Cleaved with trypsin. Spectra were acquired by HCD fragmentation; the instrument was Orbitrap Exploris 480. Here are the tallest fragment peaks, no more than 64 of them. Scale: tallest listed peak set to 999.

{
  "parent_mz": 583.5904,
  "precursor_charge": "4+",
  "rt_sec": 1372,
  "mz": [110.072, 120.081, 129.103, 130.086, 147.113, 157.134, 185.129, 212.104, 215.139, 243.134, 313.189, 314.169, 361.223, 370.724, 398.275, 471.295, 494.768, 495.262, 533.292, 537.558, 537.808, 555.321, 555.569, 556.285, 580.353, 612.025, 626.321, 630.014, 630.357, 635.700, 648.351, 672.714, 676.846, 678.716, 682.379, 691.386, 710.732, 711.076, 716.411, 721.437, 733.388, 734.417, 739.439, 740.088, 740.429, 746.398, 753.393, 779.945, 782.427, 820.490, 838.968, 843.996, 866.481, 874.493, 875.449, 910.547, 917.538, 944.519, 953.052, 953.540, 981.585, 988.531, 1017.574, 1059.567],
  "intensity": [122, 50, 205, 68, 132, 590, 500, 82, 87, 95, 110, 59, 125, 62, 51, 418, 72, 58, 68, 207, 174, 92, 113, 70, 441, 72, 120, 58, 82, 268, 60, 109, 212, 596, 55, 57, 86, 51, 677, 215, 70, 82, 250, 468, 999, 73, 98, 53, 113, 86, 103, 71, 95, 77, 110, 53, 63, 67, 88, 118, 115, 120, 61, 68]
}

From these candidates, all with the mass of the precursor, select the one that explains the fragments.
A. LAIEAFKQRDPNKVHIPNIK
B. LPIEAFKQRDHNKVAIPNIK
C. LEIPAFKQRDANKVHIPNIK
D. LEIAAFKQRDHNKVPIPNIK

It is A, LAIEAFKQRDPNKVHIPNIK.

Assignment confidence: near certain, 99%
Identified fragments: 740.429 = y(19)+++ isotope | 716.411 = y(18)+++ | 678.716 = y(17)+++ | 157.134 = a(2) | 185.129 = b(2) | 740.088 = y(19)+++ | 580.353 = y(10)++ | 471.295 = y(4) | 635.700 = y(16)+++ | 721.437 = y(6) | 537.558 = y(18)++++ | 129.103 = y(1)-H2O | 537.808 = y(18)++++ isotope | 147.113 = y(1) | 361.223 = y(6)++ | 110.072 = imm(H) | 555.569 = y(19)++++ isotope | 243.134 = IE internal | 555.321 = y(19)++++ | 953.052 = y(16)++ | 215.139 = IE-CO internal | 212.104 = PN internal | 874.493 = b(15)++ | 612.025 = y(15)+++ | 843.996 = y(14)++ | 130.086 = y(1)-NH3 | 917.538 = y(15)++ | 1017.574 = y(17)++ | 691.386 = b(18)+++ | 779.945 = y(13)++ | 120.081 = imm(F)